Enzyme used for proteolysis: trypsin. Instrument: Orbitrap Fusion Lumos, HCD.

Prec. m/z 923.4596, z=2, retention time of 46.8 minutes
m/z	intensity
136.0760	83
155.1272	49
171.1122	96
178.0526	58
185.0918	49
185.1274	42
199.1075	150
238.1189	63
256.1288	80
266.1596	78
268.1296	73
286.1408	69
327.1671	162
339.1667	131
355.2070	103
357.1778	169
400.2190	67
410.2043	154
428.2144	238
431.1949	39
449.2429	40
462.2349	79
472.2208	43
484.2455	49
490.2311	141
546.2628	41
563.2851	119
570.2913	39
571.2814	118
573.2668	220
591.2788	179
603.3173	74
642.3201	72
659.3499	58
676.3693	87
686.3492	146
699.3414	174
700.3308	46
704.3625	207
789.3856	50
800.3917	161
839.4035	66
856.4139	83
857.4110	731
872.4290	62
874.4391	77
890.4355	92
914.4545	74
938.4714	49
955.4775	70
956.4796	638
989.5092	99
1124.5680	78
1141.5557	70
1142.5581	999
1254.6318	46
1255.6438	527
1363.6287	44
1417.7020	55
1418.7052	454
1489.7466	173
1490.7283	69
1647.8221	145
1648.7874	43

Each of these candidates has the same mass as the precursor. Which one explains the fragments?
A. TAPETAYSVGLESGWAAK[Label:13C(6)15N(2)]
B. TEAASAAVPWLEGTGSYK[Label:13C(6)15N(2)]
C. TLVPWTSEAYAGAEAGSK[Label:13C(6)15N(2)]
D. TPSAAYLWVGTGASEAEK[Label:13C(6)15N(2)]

D
Matched b and y ions by option: 3 for A, 3 for B, 3 for C and 22 for D.

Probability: 99%
Marked peaks:
  136.0760 imm. Y
  155.1272 y(1)
  171.1122 a(2)
  185.0918 int PS
  199.1075 b(2)
  238.1189 int PSA-H2O
  256.1288 int PSA
  266.1596 y(2)-H2O
  268.1296 b(3)-H2O
  286.1408 b(3)
  327.1671 int PSAA
  339.1667 b(4)-H2O
  355.2070 y(3)
  357.1778 b(4)
  400.2190 a(5)
  410.2043 b(5)-H2O
  428.2144 b(5)
  484.2455 y(4)
  490.2311 int PSAAY
  563.2851 a(6)
  571.2814 y(5)
  573.2668 b(6)-H2O
  591.2788 b(6)
  603.3173 int PSAAYL
  642.3201 y(6)
  676.3693 a(7)
  686.3492 b(7)-H2O
  699.3414 y(7)
  704.3625 b(7)
  800.3917 y(8)
  839.4035 y(9)-H2O
  857.4110 y(9)
  872.4290 b(8)-H2O
  890.4355 b(8)
  914.4545 prec-H2O^2
  938.4714 y(10)-H2O
  956.4796 y(10)
  989.5092 b(9)
  1142.5581 y(11)
  1255.6438 y(12)
  1418.7052 y(13)
  1489.7466 y(14)
  1647.8221 y(16)